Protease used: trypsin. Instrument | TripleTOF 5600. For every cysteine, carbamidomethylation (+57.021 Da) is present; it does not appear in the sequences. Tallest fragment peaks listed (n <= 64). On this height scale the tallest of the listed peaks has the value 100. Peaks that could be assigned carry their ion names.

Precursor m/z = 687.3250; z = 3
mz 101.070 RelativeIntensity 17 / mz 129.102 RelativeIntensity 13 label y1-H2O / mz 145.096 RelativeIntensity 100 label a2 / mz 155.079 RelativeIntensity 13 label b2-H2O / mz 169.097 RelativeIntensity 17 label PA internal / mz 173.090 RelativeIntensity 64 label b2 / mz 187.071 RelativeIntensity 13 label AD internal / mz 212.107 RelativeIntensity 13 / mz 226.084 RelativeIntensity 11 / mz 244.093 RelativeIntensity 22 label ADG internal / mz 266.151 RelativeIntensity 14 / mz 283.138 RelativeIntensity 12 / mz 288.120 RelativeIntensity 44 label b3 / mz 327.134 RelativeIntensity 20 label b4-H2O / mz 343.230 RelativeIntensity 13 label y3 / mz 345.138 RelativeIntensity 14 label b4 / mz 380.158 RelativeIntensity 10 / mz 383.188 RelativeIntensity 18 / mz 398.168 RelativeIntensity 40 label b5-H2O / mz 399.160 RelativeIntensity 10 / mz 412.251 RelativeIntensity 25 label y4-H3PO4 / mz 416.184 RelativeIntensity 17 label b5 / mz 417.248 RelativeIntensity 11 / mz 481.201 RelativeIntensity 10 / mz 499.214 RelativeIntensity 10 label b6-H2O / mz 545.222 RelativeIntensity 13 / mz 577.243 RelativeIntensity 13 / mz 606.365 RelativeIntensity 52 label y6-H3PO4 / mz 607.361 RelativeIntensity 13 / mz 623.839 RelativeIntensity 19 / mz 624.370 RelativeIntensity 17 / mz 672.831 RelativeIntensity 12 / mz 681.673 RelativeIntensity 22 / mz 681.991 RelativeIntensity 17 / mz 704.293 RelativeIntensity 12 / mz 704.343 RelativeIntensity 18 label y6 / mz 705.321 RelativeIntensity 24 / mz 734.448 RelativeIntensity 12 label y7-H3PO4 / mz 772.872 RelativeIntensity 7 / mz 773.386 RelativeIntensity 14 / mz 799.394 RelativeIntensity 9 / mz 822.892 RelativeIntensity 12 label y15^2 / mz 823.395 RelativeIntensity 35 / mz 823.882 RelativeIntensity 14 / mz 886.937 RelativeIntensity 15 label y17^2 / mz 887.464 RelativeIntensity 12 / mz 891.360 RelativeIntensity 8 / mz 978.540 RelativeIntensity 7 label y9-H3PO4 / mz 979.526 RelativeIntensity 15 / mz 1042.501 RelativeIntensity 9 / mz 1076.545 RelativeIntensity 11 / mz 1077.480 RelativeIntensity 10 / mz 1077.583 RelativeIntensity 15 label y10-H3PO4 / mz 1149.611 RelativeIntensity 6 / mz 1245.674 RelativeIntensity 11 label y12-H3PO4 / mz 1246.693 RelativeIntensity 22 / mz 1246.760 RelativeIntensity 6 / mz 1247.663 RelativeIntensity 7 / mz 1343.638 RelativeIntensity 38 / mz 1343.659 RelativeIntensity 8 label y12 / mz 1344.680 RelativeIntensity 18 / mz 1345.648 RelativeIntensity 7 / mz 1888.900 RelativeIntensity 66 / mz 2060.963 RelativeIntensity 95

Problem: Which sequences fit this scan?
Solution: TADGATAEPAVDEKPPS(+79.97)PVK (99%)

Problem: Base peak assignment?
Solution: The peak at m/z 145.096 is the ion a2, which here means the first 2 residues (TA), charge 1+, minus CO.

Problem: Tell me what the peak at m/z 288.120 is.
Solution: m/z 288.120 is identified as b3, representing the first 3 residues (TAD), charge 1+.